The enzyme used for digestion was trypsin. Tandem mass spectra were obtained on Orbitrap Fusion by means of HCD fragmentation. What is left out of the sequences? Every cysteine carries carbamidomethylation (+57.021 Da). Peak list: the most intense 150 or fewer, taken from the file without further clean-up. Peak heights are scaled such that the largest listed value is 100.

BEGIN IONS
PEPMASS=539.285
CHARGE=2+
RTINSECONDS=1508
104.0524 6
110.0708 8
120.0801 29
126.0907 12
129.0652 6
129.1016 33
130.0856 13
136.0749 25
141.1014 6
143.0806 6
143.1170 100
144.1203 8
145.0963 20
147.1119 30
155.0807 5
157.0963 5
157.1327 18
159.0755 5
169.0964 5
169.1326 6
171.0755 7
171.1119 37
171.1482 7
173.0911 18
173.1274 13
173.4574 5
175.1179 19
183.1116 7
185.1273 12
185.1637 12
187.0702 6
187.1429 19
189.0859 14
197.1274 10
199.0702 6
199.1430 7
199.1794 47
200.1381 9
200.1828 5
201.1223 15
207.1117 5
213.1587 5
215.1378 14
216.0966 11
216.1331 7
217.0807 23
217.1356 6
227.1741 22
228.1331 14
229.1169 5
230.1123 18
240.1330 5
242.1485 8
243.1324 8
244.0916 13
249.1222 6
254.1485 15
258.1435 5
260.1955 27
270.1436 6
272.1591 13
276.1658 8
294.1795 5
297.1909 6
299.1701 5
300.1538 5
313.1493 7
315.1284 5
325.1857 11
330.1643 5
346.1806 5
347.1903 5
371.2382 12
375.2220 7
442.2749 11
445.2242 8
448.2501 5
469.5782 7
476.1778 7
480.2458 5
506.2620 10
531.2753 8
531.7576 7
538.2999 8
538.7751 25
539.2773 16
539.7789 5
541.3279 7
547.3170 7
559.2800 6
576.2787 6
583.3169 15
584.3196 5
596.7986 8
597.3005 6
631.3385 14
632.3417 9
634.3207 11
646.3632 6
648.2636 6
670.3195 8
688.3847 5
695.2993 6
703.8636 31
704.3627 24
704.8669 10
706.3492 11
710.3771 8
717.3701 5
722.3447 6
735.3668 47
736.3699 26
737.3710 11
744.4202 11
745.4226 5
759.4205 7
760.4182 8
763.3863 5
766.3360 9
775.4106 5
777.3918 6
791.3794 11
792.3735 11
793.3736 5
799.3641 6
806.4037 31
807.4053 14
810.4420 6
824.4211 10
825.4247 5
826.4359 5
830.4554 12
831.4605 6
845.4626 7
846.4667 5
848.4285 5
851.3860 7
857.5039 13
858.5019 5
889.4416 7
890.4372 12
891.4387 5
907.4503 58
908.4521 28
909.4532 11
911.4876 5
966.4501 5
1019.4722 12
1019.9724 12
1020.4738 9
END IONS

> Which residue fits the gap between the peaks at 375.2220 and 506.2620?
A difference of 131.0400 is observed; it matches methionine (M), residue mass 131.0405.

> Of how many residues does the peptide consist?
10 amino acid residues.

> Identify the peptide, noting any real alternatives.
1. GITATQMDIK [very high]

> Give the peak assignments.
a(2) = 143.1170; y(8) = 907.4503; y(6) = 735.3668; b(2) = 171.1119; y(1)-H2O = 129.1016; y(7) = 806.4037; y(1) = 147.1119; y(8) iso1 = 908.4521; y(2) = 260.1955; y(6) iso1 = 736.3699; precursor++ = 539.2773; b(3)-H2O = 254.1485; y(7) iso1 = 807.4053; b(3) = 272.1591; y(1)-NH3 = 130.0856; y(8) iso2 = 909.4532; y(5) = 634.3207; y(6) iso2 = 737.3710; b(4)-H2O = 325.1857; y(4) = 506.2620; y(8)-H2O++ = 445.2242; a(2) iso1 = 144.1203; internal-TQMD = 476.1778; y(3) = 375.2220; y(8)-H2O = 889.4416; imm M = 104.0524; precursor++ iso1 = 539.7789

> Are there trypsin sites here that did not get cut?
There are none.